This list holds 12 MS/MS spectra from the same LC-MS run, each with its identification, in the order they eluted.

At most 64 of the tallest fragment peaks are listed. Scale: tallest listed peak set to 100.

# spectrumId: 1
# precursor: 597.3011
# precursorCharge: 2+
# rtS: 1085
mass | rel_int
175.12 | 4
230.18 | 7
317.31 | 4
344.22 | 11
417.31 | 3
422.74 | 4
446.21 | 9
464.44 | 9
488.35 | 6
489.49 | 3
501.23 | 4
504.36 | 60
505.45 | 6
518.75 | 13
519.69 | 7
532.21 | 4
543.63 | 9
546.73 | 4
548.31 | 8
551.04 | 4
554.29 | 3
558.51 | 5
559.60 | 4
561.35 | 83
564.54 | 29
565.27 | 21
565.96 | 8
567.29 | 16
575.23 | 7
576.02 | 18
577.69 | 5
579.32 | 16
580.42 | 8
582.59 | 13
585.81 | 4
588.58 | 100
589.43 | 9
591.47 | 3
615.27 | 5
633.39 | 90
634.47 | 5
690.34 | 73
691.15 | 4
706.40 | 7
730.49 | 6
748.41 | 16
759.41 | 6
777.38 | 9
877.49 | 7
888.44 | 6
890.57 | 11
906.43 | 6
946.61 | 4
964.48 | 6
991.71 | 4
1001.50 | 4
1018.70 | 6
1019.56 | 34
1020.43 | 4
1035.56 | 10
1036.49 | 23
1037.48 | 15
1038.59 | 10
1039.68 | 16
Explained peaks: 175.12 y1 +R, 417.31 y3 +IE, 504.36 y4 +S, 706.40 y6 +SD, 877.49 y8 +GN, 317.31 b1 +(tmt)-S, 488.35 b3 +GN, 575.23 b4 +S, 690.34 b5 +D, 777.38 b6 +S, 890.57 b7 +I, 1019.56 b8 +E, 759.41 b6-18, 1001.50 b8-18, 588.58 parent-18^2, 505.45 y4 iso1, 691.15 b5 iso1, 1020.43 b8 iso1
Match: (tmt)-SGNSDSIER
Confidence: almost certain, 99%
Also possible: n/a
Molecular formula: C44[13C]4H81N14[15N]O20 | Theoretical neutral mass: 1192.5887 Da | Mass error: -0.9 ppm | Share of listed intensity explained: 38% | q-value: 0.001

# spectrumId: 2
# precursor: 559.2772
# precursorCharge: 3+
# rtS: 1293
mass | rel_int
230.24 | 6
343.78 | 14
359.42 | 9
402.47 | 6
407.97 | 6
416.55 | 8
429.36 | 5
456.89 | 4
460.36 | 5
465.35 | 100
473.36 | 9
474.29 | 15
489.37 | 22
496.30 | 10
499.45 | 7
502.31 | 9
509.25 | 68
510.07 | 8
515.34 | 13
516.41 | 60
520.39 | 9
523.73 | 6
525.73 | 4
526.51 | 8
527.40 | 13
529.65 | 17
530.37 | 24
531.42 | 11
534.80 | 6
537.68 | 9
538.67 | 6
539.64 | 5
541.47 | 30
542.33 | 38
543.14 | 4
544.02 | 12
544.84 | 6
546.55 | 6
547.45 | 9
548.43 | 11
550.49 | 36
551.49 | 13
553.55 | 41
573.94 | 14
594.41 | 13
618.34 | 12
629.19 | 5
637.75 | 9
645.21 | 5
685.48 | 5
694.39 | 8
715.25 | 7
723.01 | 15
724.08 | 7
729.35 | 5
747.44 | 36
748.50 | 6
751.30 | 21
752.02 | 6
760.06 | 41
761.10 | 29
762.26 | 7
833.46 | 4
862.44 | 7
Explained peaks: 489.37 y5, 618.34 y6 +E, 747.44 y7 +E, 862.44 y8 +D, 573.94 y10^2 +RQ, 530.37 b3 +(tmt)-NGE, 343.78 b4^2 +R, 465.35 b6^2 +QD, 594.41 b8^2 +EE, 694.39 b10^2 +SL, 723.01 b11^2 +G, 751.30 b12^2 +G, 502.31 a3, 553.55 parent-18^3, 531.42 b3 iso1, 748.50 y7 iso1
Match: (tmt)-NGERQDEESLGGR
Confidence: almost certain, 99%
Also possible: n/a
Molecular formula: C63[13C]4H111N22[15N]O27 | Theoretical neutral mass: 1674.8124 Da | Mass error: -1.6 ppm | Share of listed intensity explained: 36% | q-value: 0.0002

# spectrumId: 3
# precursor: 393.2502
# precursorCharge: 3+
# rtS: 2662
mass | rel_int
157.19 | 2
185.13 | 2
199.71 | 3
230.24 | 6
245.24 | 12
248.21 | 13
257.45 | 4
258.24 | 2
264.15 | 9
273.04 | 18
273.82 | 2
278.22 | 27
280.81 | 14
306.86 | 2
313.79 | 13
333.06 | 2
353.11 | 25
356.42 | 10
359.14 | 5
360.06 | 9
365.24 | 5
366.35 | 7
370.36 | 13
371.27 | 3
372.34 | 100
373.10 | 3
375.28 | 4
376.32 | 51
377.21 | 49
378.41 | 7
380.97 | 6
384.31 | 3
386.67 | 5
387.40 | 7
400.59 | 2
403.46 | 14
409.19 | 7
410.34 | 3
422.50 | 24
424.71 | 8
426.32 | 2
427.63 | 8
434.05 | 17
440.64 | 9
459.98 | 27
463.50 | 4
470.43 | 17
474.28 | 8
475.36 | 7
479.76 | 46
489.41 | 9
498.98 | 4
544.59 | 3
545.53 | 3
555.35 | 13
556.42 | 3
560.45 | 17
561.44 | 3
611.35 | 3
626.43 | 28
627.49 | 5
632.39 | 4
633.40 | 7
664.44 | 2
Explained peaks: 376.32 y1 +K(tmt), 489.41 y2 +I, 245.24 y2^2, 633.40 y4 +SG, 353.11 y5^2 +A, 474.28 b2 +(tmt)-IM, 632.39 b4 +AS
Match: (tmt)-IMASGIK(tmt)
Confidence: highly likely, 90%
Also possible: n/a
Molecular formula: C47[13C]8H98N10[15N]2O13S | Theoretical neutral mass: 1176.7306 Da | Mass error: -1.6 ppm | Share of listed intensity explained: 16% | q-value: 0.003

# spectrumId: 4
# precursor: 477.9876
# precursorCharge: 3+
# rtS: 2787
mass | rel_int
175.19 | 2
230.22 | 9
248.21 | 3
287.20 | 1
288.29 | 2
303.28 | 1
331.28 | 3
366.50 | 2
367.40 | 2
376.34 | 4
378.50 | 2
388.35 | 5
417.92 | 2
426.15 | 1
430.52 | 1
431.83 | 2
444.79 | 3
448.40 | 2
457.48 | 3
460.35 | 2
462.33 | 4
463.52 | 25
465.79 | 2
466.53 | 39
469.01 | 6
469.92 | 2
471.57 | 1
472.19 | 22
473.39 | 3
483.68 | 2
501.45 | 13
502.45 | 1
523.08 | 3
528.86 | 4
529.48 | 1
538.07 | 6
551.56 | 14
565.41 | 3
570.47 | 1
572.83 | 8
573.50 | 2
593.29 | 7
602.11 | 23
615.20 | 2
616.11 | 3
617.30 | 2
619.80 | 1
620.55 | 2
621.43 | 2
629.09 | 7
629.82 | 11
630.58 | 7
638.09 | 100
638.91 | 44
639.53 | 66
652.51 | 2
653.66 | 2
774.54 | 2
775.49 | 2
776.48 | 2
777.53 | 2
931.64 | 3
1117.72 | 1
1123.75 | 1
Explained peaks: 376.34 y1 +K(tmt), 417.92 y3^2 +TK(tmt), 931.64 y4 +P, 466.53 y4^2, 523.08 y5^2 +I, 551.56 y6^2 +G, 331.28 b1 +(tmt)-T, 388.35 b2 +G, 501.45 b3 +I, 528.86 b6^2 +PTK(tmt), 472.19 parent-18^3, 502.45 b3 iso1
Match: (tmt)-TGIPTK(tmt)K(tmt)
Confidence: almost certain, 99%
Also possible: n/a
Molecular formula: C57[13C]12H121N12[15N]3O16 | Theoretical neutral mass: 1430.9429 Da | Mass error: -1.4 ppm | Share of listed intensity explained: 22% | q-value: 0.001

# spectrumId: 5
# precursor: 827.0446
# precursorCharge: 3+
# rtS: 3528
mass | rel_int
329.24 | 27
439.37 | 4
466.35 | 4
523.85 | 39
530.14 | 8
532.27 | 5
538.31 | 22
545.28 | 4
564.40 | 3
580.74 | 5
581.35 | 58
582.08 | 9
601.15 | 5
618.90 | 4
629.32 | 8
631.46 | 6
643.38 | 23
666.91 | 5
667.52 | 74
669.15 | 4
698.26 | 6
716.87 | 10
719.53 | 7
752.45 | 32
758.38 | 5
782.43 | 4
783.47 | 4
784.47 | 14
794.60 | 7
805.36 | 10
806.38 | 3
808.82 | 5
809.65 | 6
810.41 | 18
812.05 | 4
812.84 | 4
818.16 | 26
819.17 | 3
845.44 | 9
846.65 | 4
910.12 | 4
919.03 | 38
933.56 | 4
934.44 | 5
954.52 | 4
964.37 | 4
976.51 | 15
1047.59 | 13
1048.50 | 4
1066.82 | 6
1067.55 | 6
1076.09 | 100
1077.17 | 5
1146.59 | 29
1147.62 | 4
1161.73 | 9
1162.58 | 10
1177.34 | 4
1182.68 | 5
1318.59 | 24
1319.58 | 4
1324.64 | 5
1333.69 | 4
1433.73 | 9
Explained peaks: 329.24 y3 +GPR, 643.38 y6 +AQD, 758.38 y7 +D, 845.44 y8 +S, 976.51 y9 +M, 1047.59 y10 +A, 1146.59 y11 +V, 631.46 y12^2 +D, 1318.59 y13 +G, 1433.73 y14 +D, 466.35 b6^2, 523.85 b7^2 +D, 1161.73 b8 +D, 581.35 b8^2, 1333.69 b10 +GD, 667.52 b10^2, 716.87 b11^2 +V, 752.45 b12^2 +A, 818.16 b13^2 +M, 919.03 b15^2 +SD, 954.52 b16^2 +A, 1076.09 b18^2 +QD, 784.47 b5-18, 1048.50 y10 iso1, 1147.62 y11 iso1, 1319.58 y13 iso1
Match: (tmt)-SSRLEEDDGDVAMSDAQDGPR
Confidence: almost certain, 99%
Also possible: n/a
Molecular formula: C95[13C]4H160N29[15N]O42S | Theoretical neutral mass: 2478.1132 Da | Mass error: -0.5 ppm | Share of listed intensity explained: 72% | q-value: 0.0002

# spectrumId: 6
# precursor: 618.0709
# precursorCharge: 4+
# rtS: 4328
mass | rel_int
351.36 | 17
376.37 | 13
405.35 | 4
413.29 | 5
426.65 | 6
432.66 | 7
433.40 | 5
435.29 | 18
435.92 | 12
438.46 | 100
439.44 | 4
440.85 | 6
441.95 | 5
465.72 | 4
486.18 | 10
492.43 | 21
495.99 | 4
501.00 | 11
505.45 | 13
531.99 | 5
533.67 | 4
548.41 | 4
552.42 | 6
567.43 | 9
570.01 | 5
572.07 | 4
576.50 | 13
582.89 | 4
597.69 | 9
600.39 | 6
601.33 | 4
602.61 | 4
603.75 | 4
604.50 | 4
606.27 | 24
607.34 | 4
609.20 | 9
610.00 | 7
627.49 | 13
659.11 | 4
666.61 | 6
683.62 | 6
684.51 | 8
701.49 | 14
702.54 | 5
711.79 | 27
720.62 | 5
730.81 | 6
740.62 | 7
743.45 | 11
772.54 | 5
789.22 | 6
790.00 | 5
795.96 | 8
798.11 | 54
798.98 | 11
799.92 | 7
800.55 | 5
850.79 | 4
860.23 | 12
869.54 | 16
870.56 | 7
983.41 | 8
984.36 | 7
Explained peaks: 376.37 y1 +K(tmt), 505.45 y2 +E, 438.46 y5^2 +VRD, 609.20 y8^2 +ILD, 666.61 y9^2 +D, 860.23 y12^2 +EEE, 486.18 b2 +(tmt)-QQ, 627.49 b8^2, 798.11 b11^2 +ILD
Match: (tmt)-QQHQEEEDILDVRDEK(tmt)
Confidence: almost certain, 99%
Also possible: n/a
Molecular formula: C98[13C]8H171N27[15N]2O38 | Theoretical neutral mass: 2468.2549 Da | Mass error: -0.2 ppm | Share of listed intensity explained: 35% | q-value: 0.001

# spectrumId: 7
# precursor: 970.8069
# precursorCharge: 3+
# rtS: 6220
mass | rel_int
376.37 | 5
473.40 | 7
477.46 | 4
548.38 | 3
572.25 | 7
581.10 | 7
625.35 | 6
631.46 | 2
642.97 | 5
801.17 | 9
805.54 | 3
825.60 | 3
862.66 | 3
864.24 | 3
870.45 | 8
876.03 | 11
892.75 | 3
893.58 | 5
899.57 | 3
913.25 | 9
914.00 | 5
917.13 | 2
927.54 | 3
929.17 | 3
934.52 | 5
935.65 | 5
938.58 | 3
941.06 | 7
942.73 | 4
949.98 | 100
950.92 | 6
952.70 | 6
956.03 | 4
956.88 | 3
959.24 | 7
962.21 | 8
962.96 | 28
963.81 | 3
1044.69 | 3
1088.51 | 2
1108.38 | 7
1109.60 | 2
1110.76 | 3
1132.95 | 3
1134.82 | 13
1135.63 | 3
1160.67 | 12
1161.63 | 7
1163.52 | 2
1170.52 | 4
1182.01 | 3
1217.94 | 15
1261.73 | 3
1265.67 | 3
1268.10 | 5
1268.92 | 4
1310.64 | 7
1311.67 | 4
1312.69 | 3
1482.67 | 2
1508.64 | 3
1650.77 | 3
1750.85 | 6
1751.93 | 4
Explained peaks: 376.37 y1 +K(tmt), 477.46 y2 +T, 548.38 y3 +A, 805.54 y5 +EQ, 934.52 y6 +E, 1160.67 y8 +PE, 1261.73 y9 +T, 631.46 y9^2, 801.17 y12^2 +PEL, 1134.82 y18^2, 913.25 y23^3, 572.25 b5, 1310.64 b12, 825.60 b15^2 +PEL, 1750.85 b16 +T, 876.03 b16^2, 1182.01 b21^2, 1217.94 b22^2 +A, 1268.10 b23^2 +T, 625.35 b6-18, 1161.63 y8 iso1, 1311.67 b12 iso1, 1751.93 b16 iso1
Match: (ac)-MEPATAPRPDMAPELTPEEEQATK(tmt)
Confidence: almost certain, 99%
Also possible: n/a
Molecular formula: C121[13C]4H201N30[15N]O44S2 | Theoretical neutral mass: 2909.3990 Da | Mass error: -0.0 ppm | Share of listed intensity explained: 34% | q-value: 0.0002

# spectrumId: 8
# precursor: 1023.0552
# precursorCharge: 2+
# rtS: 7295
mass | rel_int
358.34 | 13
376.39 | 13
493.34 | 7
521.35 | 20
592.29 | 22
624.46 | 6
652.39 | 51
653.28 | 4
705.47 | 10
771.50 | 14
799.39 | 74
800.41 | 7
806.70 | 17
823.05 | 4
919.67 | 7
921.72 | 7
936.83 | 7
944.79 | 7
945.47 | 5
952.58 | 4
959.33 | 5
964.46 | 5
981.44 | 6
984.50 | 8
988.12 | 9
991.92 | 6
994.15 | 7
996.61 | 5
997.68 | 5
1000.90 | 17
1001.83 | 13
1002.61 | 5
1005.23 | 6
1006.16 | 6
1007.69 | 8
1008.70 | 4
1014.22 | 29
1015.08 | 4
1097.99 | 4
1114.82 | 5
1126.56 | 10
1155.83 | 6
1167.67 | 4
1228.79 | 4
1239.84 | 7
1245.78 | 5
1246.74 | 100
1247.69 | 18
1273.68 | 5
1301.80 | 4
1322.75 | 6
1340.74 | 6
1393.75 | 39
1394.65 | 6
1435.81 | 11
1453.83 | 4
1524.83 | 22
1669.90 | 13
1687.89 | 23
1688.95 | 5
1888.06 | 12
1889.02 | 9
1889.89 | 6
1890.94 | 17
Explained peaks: 376.39 y1 +K(tmt), 592.29 y3 +SE, 705.47 y4 +I, 806.70 y5 +T, 919.67 y6 +L, 1246.74 y9 +PET, 1393.75 y10 +F, 1524.83 y11 +M, 1687.89 y12 +Y, 521.35 b2 +(tmt)-QY, 652.39 b3 +M, 799.39 b4 +F, 1126.56 b7 +PET, 1239.84 b8 +L, 1340.74 b9 +T, 1453.83 b10 +I, 1669.90 b12 +SE, 1228.79 y9-18, 1322.75 b9-18, 1435.81 b10-18, 493.34 a2, 624.46 a3, 771.50 a4, 358.34 b1 or y1-18, 1014.22 parent-18^2, 653.28 b3 iso1, 800.41 b4 iso1, 1247.69 y9 iso1, 1394.65 y10 iso1, 1688.95 y12 iso1
Match: (tmt)-QYMFPETLTISEK(tmt)
Confidence: almost certain, 99%
Also possible: n/a
Molecular formula: C88[13C]8H151N17[15N]2O27S | Theoretical neutral mass: 2044.0957 Da | Mass error: +0.1 ppm | Share of listed intensity explained: 71% | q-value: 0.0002

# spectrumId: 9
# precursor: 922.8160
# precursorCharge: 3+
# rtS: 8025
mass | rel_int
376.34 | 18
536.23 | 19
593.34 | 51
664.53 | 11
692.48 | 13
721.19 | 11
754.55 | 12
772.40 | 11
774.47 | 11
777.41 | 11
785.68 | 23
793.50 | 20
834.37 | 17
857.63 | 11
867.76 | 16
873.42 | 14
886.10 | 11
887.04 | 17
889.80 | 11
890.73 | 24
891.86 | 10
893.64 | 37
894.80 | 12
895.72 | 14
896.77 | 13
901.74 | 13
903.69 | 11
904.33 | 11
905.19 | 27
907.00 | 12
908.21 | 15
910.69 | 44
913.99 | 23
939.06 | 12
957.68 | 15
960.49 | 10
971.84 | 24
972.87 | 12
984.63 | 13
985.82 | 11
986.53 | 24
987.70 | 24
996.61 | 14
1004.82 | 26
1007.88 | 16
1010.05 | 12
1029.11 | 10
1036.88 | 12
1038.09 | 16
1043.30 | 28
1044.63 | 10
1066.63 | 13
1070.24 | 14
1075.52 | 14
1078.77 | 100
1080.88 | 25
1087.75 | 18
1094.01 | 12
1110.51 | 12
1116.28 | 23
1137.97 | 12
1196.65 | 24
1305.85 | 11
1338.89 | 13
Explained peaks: 376.34 y1 +K(tmt), 536.23 y2 +C(cam), 593.34 y3 +G, 692.48 y4 +V, 793.50 y5 +T, 857.63 y13^2, 886.10 y14^2 +G, 754.55 b5, 867.76 b6 +L, 996.61 b7 +E, 1038.09 b17^2, 1087.75 b18^2 +V, 1116.28 b19^2 +G, 913.99 b15-18^2, 1029.11 b17-18^2, 1078.77 b18-18^2
Match: (tmt)-AINILLEGNSDTTSWETVGC(cam)K(tmt)
Confidence: highly likely, 90%
Also possible: n/a
Molecular formula: C114[13C]8H198N28[15N]2O40S | Theoretical neutral mass: 2765.4311 Da | Mass error: -1.8 ppm | Share of listed intensity explained: 32% | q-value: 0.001

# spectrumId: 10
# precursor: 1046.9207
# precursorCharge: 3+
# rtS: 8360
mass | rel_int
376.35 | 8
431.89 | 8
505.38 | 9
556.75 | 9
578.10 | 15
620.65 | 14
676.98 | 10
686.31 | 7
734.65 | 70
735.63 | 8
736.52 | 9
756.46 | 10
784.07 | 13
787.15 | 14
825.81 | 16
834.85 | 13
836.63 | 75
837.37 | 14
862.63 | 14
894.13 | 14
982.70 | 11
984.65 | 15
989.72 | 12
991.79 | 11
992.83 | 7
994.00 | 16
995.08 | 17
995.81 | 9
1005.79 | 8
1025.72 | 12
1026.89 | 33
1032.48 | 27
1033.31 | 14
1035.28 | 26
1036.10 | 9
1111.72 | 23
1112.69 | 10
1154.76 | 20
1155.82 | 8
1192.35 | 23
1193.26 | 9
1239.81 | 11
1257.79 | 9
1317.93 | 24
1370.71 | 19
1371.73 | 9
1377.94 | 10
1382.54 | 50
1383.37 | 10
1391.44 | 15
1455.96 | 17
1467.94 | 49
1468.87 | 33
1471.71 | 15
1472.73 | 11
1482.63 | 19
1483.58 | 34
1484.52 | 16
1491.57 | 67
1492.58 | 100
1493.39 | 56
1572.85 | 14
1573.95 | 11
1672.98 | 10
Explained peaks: 376.35 y1 +K(tmt), 505.38 y2 +E, 862.63 y3 +K(tmt), 431.89 y3^2, 991.79 y4 +E, 1154.76 y5 +Y, 578.10 y5^2, 1370.71 y7 +SE, 686.31 y7^2, 1471.71 y8 +T, 736.52 y8^2, 1572.85 y9 +T, 787.15 y9^2, 836.63 y10^2 +V, 894.13 y11^2 +D, 1192.35 y16^2, 756.46 b4, 982.70 b6 +II, 1111.72 b7 +E, 1239.81 b8 +Q, 620.65 b8^2, 1467.94 b10 +LD, 734.65 b10^2, 784.07 b11^2 +V, 834.85 b12^2 +T, 1317.93 b18^2, 1382.54 b19^2 +E, 1005.79 y13-18^2, 676.98 b9^2 or y13^3, 992.83 y4 iso1, 1112.69 b7 iso1, 1155.82 y5 iso1, 1371.73 y7 iso1, 1468.87 b10 iso1, 1472.73 y8 iso1, 1573.95 y9 iso1
Match: (tmt)-RIQEIIEQLDVTTSEYEK(tmt)EK(tmt)
Confidence: almost certain, 99%
Also possible: n/a
Molecular formula: C130[13C]12H235N30[15N]3O45 | Theoretical neutral mass: 3137.7428 Da | Mass error: -0.8 ppm | Share of listed intensity explained: 52% | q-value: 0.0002

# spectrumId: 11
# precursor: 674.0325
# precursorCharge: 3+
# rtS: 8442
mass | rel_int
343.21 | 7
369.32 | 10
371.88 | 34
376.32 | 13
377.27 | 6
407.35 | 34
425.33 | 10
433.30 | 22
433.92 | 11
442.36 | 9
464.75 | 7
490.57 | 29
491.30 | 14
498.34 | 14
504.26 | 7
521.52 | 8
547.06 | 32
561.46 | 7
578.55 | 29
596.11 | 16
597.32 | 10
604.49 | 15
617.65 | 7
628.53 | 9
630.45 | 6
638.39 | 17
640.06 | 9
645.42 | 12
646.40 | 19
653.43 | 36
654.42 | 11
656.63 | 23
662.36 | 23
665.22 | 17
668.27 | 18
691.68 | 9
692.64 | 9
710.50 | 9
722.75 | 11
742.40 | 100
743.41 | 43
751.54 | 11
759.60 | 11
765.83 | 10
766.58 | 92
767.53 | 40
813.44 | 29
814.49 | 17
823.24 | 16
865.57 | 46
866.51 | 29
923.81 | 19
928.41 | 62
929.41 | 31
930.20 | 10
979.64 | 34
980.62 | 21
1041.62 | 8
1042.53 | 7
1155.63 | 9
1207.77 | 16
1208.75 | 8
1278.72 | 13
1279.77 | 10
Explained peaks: 369.32 y3 +GHR, 498.34 y4 +E, 645.42 y5 +F, 742.40 y6 +P, 371.88 y6^2, 813.44 y7 +A, 407.35 y7^2, 928.41 y8 +D, 464.75 y8^2, 1041.62 y9 +L, 521.52 y9^2, 1155.63 y10 +N, 578.55 y10^2, 765.83 y13^2 +YIV, 377.27 b1 +(tmt)-F, 653.43 b3 +LY, 766.58 b4 +I, 865.57 b5 +V, 979.64 b6 +N, 547.06 b7^2 +L, 1207.77 b8 +D, 604.49 b8^2, 1278.72 b9 +A, 640.06 b9^2, 923.81 b14^2, 668.27 parent-18^3, 654.42 b3 iso1, 743.41 y6 iso1, 767.53 b4 iso1, 814.49 y7 iso1, 866.51 b5 iso1, 929.41 y8 iso1, 980.62 b6 iso1, 1208.75 b8 iso1, 1279.77 b9 iso1
Match: (tmt)-FLYIVNLDAPFEGHR
Confidence: almost certain, 99%
Also possible: n/a
Molecular formula: C93[13C]4H143N22[15N]O24 | Theoretical neutral mass: 2019.0781 Da | Mass error: -1.2 ppm | Share of listed intensity explained: 71% | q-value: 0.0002

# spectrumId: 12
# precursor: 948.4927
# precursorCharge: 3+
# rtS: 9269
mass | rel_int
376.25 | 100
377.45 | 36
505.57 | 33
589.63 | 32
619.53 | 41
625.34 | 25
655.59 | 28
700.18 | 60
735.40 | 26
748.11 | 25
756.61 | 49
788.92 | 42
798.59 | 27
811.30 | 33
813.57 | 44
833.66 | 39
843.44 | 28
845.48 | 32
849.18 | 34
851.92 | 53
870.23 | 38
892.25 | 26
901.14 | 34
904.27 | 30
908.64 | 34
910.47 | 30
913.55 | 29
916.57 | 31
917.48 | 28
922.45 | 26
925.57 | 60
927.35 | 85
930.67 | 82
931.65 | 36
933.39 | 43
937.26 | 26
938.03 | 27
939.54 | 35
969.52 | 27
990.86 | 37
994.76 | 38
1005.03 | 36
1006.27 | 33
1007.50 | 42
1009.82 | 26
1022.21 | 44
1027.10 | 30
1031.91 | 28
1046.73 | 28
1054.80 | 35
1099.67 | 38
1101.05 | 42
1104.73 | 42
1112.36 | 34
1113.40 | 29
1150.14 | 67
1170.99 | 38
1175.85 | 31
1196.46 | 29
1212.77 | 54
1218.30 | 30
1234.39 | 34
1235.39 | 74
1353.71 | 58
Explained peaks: 376.25 y1 +K(tmt), 505.57 y2 +E, 619.53 y3 +N, 994.76 y6 +FDL, 788.92 y10^2, 1046.73 y15^2, 655.59 b4, 925.57 b14^2, 851.92 b13^2 or b6, 377.45 y1 iso1
Match: (tmt)-QILAPVEESAC(cam)QFFFDLNEK(tmt)
Confidence: highly likely, 90%
Also possible: n/a
Molecular formula: C124[13C]8H201N27[15N]2O38S | Theoretical neutral mass: 2842.4617 Da | Mass error: -1.9 ppm | Share of listed intensity explained: 18% | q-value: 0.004

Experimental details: The sample under study is from Homo sapiens. Digestion: trypsin. MS instrument: Orbitrap Fusion Lumos | fragmentation: CID. Fragment m/z values are accurate only to about 0.5.